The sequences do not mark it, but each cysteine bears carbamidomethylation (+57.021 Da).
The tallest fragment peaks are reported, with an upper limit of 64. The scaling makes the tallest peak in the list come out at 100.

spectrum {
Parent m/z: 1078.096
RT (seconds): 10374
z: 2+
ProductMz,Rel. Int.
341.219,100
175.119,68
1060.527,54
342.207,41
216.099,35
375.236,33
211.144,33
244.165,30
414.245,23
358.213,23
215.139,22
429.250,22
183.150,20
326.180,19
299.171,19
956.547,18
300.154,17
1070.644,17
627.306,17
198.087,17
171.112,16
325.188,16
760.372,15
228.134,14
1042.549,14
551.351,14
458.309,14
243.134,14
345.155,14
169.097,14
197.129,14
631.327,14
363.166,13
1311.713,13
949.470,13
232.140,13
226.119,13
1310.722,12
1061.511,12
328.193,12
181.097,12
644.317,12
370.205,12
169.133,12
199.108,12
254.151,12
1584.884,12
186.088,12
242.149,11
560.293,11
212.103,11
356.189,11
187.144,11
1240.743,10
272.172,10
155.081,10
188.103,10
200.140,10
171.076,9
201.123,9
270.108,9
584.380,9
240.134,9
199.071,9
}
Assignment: NTFANLALPLFAMAEPIPPK (confidence 90%)
Elemental formula: C102H159N23O26S; Calculated monoisotopic mass: 2154.1547 Da; Bond coverage: 6 of 19; Organism: Chlamydomonas reinhardtii; Residues the ladder does not order: N1-T2, A4-L8, P9-E15, P16-I17, P19-K20
What each peak is: 188.103 is a2; 198.087 is b2-H2O; 199.071 is b2-NH3; 216.099 is b2; 244.165 is y2; 299.171 is int ANL; 341.219 is y3; 345.155 is b3-H2O; 358.213 is int PLF; 363.166 is b3; 429.250 is int PLFA; 551.351 is y5; 560.293 is int PLFAM; 631.327 is int PLFAMA; 1310.722 is y12

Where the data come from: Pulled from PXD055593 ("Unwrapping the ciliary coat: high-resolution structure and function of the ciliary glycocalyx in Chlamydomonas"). The sample analysed here came from Chlamydomonas reinhardtii. Conditions of this sample: strain: M32; genotype: wild type; material: isolated cilia. Proteolytic enzyme: trypsin. The instrument was Q Exactive HF, and the fragmentation method was HCD.